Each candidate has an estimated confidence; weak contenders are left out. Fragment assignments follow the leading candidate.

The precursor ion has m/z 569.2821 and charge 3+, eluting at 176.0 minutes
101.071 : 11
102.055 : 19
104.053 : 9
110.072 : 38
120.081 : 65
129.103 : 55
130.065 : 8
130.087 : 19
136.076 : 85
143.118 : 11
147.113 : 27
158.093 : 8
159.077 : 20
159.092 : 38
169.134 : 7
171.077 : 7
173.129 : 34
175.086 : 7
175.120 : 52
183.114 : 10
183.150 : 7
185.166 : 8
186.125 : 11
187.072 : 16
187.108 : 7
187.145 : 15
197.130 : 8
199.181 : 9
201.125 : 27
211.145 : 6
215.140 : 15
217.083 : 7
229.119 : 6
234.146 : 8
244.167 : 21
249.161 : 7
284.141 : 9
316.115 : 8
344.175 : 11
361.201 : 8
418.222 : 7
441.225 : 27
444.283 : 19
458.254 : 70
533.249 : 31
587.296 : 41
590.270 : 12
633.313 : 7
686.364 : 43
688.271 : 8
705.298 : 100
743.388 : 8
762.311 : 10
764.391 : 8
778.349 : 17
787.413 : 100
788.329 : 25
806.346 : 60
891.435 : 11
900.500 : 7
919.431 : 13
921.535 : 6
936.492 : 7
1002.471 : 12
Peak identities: Imm-E (102.06), Imm-F (120.08), y1-NH3+ (158.09), Imm-W (159.09), internal-TV-CO (173.13), y1+ (175.12), internal-TV-H2O (183.11), internal-TI-CO (187.15), internal-TI-H2O (197.13), internal-TV (201.13), internal-TI (215.14), internal-DT (217.08), internal-VE (229.12), internal-PW (284.14), y2-NH3+ (344.18), y2+ (361.20), b3+ (418.22), y3-NH3+ (441.23), y3+ (458.25), b4+ (533.25), y4+ (587.30), b5+ (590.27), y5+ (686.36), b6-NH3+ (688.27), b6+ (705.30), a7+ (778.35), y6+ (787.41), b7-H2O+ (788.33), b7+ (806.35), a8+ (891.44), y7+ (900.50), b8+ (919.43), b9-H2O+ (1002.47)
First choice: RFNDGDTITVEPWR (0.99)
Mods: none
Monoisotopic mass: 1704.8220 Da
Stretches of unproven order: R1-N3

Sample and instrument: Conditions of this sample: organism: human gut metagenome; material: feces; clinical group: healthy. Protease: trypsin. Fragment spectra were generated by HCD and measured on orbitrap.